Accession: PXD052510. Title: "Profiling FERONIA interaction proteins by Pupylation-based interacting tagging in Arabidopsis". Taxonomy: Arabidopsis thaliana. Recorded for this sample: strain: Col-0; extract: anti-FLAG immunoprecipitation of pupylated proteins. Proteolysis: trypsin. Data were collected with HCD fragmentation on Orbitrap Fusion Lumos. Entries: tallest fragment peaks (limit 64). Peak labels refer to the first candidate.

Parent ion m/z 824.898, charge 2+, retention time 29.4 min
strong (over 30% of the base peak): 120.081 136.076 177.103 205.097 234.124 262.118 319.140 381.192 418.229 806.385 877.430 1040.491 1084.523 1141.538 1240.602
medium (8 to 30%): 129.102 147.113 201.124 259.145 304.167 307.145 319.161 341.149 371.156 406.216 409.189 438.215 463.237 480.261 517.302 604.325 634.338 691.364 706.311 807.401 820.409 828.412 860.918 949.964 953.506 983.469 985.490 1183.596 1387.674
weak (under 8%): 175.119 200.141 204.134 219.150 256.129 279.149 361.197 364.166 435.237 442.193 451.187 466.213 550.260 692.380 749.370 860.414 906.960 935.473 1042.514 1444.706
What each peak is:
120.081,F immonium
129.102,y1-H2O
136.076,Y immonium
147.113,y1
177.103,a2
201.124,VT internal
205.097,b2
234.124,a3
262.118,b3
304.167,GFV internal
319.161,y2
381.192,a4
409.189,b4
418.229,y3
517.302,y4
604.325,y5
691.364,y6
806.385,y7
860.414,y8-NH3
877.430,y8
1040.491,y9
1141.538,y10
1240.602,y11
1387.674,y12
1444.706,y13
Peptide: GFGFVTYADSSVVD(+57.02)K (likely)
Measured neutral mass: 1647.781 Da